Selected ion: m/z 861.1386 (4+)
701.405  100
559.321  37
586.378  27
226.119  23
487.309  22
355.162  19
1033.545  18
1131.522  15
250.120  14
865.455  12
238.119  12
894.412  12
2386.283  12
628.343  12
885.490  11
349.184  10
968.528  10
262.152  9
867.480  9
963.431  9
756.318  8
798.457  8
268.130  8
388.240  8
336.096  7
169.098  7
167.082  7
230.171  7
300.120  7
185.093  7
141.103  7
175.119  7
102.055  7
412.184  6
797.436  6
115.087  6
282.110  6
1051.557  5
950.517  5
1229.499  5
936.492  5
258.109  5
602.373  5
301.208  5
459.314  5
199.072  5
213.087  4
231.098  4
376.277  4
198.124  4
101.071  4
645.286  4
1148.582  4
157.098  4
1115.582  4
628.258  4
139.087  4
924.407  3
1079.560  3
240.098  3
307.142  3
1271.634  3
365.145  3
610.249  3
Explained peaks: 175.119 [y1+]; 262.152 [y2+]; 349.184 [y3+]; 559.321 [y5+]; 894.412 [y8+]; 1229.499 [y11+]; 301.208 [b1+]; 388.240 [b2+]; 487.309 [b3+]; 586.378 [b4+]; 701.405 [b5+]; 798.457 [b6+]; 885.490 [b7+]; 1115.582 [b9+]; 628.343 [y6-H3PO4+]; 963.431 [y9-H3PO4+]; 1131.522 [y11-H3PO4+]; 867.480 [b7-H2O+]; 968.528 [b8-H2O+]; 1271.634 [b11-H2O+]; 459.314 [a3+]; 141.103 [int. PA-CO]; 157.098 [int. PS-CO]; 167.082 [int. PS-H2O]; 169.098 [int. PA]; 185.093 [int. PS]; 198.124 [int. PQ-CO]; 213.087 [int. DP]; 226.119 [int. PQ]; 231.098 [int. TE]; 240.098 [int. QE-H2O]; 258.109 [int. QE]; 282.110 [int. DPS-H2O]; 300.120 [int. DPS]; 336.096 [int. PAS[Phospho]]; 355.162 [int. PQE]; 412.184 [int. PQEG]; 628.258 [int. PQEGSE]; 101.071 [immonium Q]; 102.055 [immonium E]; 230.171 [cleaved tag]
Proposed sequence: [TMT6plex]-ASVVDPSTESSPAPQEGSEQPAS[Phospho]PAS[Phospho]PLSSR (firm, 98%)
Monoisotopic mass: 3440.5225 Da | Precursor error: +0.8 ppm | Matched intensity: 75% | Bonds covered: 14 of 30 | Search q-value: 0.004 | Organism: Homo sapiens | Residues whose order the peaks leave open: T8-E9, S10-Q20, P21-S23, P24-S26, P27-L28

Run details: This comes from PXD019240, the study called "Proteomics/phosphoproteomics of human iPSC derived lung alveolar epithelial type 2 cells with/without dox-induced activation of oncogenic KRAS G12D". The sample was prepared from Homo sapiens. Conditions of this sample: strain: iPSC line with NKX2-1 GFP and SFTPC tdTomato reporters; material: iPSC-derived alveolar epithelial type 2 cells; genotype: doxycycline-inducible KRAS G12D in AAVS1; extract: phosphopeptide enrichment; tmt mix: doxycycline vs vehicle. The proteins had been digested by trypsin. MS instrument: Q Exactive HF-X. Processing: isotope clusters collapsed and converted to charge 1; other peaks left as measured.